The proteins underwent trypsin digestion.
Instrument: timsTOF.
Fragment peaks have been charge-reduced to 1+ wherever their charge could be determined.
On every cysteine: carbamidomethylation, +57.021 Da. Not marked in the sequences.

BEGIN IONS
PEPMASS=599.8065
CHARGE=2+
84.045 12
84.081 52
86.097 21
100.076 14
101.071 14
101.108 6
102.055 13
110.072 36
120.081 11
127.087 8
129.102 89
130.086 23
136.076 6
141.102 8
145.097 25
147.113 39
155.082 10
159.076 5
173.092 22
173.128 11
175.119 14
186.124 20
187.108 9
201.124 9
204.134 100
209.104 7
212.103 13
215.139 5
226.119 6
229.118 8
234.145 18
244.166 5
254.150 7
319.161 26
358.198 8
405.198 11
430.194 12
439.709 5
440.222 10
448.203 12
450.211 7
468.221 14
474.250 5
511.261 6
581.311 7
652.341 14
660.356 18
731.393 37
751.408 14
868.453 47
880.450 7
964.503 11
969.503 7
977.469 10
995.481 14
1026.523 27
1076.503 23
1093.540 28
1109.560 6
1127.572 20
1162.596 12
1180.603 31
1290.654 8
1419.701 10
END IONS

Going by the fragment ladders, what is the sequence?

The neutral mass of the precursor (m/z 599.8065, 2+) is 1197.598 Da.

y ions read from the C-terminal end; the starting point is water plus a proton (19.018):
y1 147.113: +128.095 = K
y2 204.134: +57.021 = G
y3 319.161: +115.027 = D
y4 448.203: +129.042 = E
y6 660.356: +212.153 = perhaps L/I + V (order unknown)
y7 731.393: +71.037 = A
y8 868.453: +137.060 = H
y9 969.503: +101.050 = T
y10 1026.523: +57.020 = G
y11 1127.572: +101.049 = T
Remainder from the last y ion to MH+: 71.03 = A

The b ladder begins at 1.007 (a proton) and is read from the N-terminus:
b2 173.092: +172.085 = perhaps A + T (order unknown)
b? 468.221: +295.129 = an unread stretch
b? 652.341: +184.120 = perhaps A + L/I (order unknown)
b? 751.408: +99.067 = V
b? 880.450: +129.042 = E
b? 995.481: +115.031 = D
From the end of the b ladder to the whole peptide (MH+, less water): 185.11 = perhaps G + K (order unknown)

The complement of y 660.356 lies 113.08 from b 652.341: L/I

Assigned peptide ATGTHALVEDGK, theoretical mass 1197.599 Da. These steps cannot tell L from I.

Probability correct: 99%
Assigned peaks: 84.045 imm(E-H2O); 84.081 imm(K-NH3); 86.097 imm(L/I); 101.108 imm(K); 102.055 imm(E); 110.072 imm(H); 129.102 y1-H2O; 130.086 y1-NH3; 145.097 a2; 147.113 y1; 155.082 b2-H2O; 159.076 internal TG; 173.092 b2; 186.124 y2-H2O; 187.108 y2-NH3; 201.124 internal VE-CO; 204.134 y2; 209.104 internal HA; 212.103 b3-H2O; 229.118 internal VE; 319.161 y3; 430.194 y4-H2O; 440.222 a5; 448.203 y4; 450.211 b5-H2O; 468.221 b5; 652.341 b7; 660.356 y6; 731.393 y7; 751.408 b8; 868.453 y8; 880.450 b9; 969.503 y9; 977.469 b10-H2O; 995.481 b10; 1026.523 y10; 1109.560 y11-H2O; 1127.572 y11